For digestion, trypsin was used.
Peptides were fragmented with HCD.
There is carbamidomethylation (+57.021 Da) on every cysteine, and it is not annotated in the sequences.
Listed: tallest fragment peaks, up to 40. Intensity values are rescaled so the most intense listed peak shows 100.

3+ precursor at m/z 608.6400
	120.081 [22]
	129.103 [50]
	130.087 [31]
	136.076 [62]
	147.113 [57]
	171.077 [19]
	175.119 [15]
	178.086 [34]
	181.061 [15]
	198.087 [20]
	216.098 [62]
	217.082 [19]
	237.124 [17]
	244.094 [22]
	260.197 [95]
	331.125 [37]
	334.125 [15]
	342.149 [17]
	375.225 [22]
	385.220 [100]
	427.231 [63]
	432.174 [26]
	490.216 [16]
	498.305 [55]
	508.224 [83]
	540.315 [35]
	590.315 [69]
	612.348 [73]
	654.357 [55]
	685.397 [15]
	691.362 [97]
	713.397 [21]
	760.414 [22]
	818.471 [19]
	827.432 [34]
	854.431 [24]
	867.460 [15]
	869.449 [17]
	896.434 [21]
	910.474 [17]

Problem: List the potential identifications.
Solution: [Acetyl]-RLDINTNTYTSQDLK, probability 99%

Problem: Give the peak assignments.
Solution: [(691.36, "y6"), (260.20, "y2"), (590.32, "y5"), (427.23, "b3"), (136.08, "imm. Y"), (216.10, "internal NT"), (147.11, "y1"), (654.36, "b5"), (129.10, "y1-H2O"), (331.13, "internal SQD"), (540.32, "b4"), (130.09, "y1-NH3"), (432.17, "internal TSQD"), (854.43, "y7"), (244.09, "internal QD"), (375.23, "y3"), (198.09, "internal NT-H2O"), (869.45, "b7")]

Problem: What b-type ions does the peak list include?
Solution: b3, b4, b5 and b7.

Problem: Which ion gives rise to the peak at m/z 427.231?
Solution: Ion: b3. m/z: 427.231. Corresponds to the first 3 residues (RLD), charge 1+.